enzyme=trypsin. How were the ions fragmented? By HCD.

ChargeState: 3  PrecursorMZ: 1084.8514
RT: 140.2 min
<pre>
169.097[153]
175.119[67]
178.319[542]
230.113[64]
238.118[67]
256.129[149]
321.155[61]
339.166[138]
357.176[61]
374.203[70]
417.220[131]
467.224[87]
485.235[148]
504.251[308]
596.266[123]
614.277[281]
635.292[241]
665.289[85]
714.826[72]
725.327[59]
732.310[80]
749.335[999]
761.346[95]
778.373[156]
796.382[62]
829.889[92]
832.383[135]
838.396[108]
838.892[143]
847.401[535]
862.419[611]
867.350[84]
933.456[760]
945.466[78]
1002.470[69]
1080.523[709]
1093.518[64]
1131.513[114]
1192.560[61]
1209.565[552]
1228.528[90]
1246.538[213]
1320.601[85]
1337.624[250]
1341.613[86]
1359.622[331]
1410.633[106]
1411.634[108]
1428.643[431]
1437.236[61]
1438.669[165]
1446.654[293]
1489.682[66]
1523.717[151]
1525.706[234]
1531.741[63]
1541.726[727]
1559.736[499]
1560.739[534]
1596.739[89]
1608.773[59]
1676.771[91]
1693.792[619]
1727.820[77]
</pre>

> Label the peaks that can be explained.
y1 (175.119), y3 (417.220), y4 (504.251), y5 (635.292), y6 (749.335), y7 (862.419), y8 (933.456), y9 (1080.523), y10 (1209.565), y11 (1337.624), y12 (1438.669), y13 (1525.706), y14 (1596.739), y15 (1693.792), y15 2+ (847.401), b9 (1002.470), b10 (1131.513), b11 (1246.538), b12 (1359.622), b13 (1446.654), b14 (1559.736), b16 (1727.820), y6-NH3 (732.310), y11-NH3 (1320.601), y15-NH3 (1676.771), y15-H2O 2+ (838.396), y15-NH3 2+ (838.892), b11-H2O (1228.528), b12-H2O (1341.613), b13-H2O (1428.643), b13-H2O 2+ (714.826), b14-H2O (1541.726), a14 (1531.741), PA internal (169.097), TQ internal (230.113), PAS-H2O internal (238.118), PAS internal (256.129), PAST internal (357.176), PASTQ internal (485.235), PASTQE internal (614.277), b14 isotope (1560.739)

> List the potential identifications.
EMGSFVLTHEDISIPASTQEFAINMSNQR [firm, 99%]

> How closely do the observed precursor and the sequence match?
The expected m/z is 1084.8482, making the error +3.0 ppm.

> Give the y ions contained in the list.
y1, y3, y4, y5, y6, y7, y8, y9, y10, y11, y12, y13, y14 and y15.